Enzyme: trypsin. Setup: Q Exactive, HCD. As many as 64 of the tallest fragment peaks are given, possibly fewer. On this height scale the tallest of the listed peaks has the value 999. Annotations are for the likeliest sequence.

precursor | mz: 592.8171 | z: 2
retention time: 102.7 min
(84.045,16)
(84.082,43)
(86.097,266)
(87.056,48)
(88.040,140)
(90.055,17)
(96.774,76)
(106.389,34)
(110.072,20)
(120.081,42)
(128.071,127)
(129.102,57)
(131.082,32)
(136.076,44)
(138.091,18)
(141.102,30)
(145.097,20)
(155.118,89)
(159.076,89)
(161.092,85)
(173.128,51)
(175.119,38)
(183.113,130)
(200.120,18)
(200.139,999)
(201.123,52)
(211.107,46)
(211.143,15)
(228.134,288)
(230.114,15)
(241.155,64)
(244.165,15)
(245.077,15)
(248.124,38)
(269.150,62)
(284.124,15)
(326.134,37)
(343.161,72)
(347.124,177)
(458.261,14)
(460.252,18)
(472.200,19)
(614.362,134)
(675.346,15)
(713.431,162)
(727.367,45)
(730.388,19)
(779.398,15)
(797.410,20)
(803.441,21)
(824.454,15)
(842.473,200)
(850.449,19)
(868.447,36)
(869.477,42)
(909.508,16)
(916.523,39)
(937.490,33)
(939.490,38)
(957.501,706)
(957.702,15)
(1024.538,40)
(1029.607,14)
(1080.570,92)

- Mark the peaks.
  {"90.055": "y1+ +A", "161.092": "y2+ +A", "248.124": "y3+ +S", "458.261": "y5+ +PI", "614.362": "y6+ +R", "713.431": "y7+ +V", "842.473": "y8+ +E", "957.501": "y9+ +D", "228.134": "b2+ +NL", "343.161": "b3+ +D", "472.200": "b4+ +E", "727.367": "b6+ +VR", "1024.538": "b9+ +PIS", "230.114": "y3-H2O+", "939.490": "y9-H2O+", "211.107": "b2-NH3+", "326.134": "b3-NH3+", "460.252": "b8-H2O++", "87.056": "a1+", "200.139": "a2+", "131.082": "internal SA-CO", "159.076": "internal SA", "173.128": "internal IS-CO", "183.113": "internal IS-H2O", "201.123": "internal IS", "211.143": "internal PI", "245.077": "internal DE", "84.045": "immonium E-H2O", "86.097": "immonium L/I", "88.040": "immonium D"}

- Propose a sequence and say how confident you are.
  NLDEVRPISAA, 99%